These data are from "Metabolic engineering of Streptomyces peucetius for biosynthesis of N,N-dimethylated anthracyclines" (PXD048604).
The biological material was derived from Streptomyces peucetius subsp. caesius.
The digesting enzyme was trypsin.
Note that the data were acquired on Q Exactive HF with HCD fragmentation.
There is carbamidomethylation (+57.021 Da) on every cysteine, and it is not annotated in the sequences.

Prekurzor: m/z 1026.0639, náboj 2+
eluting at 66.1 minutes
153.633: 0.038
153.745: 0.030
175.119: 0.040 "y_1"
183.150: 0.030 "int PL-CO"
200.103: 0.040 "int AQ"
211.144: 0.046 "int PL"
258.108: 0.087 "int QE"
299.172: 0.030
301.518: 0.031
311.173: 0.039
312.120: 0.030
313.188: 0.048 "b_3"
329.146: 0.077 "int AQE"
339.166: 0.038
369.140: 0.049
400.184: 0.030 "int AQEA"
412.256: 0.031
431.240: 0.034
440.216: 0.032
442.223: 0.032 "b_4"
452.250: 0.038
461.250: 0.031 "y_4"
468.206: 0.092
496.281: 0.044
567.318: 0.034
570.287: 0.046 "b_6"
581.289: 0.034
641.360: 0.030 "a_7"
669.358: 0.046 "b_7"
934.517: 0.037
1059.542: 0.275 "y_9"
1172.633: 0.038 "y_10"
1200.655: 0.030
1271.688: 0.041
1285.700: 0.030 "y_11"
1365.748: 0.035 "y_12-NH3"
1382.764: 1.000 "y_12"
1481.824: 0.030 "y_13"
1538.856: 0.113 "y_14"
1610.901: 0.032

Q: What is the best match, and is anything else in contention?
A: LAQEAGVPLIPMALWGTQR
Probability: 99%
Close rivals: none close

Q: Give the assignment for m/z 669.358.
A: m/z 669.358 is b_7: the first 7 residues (LAQEAGV), charge 1+.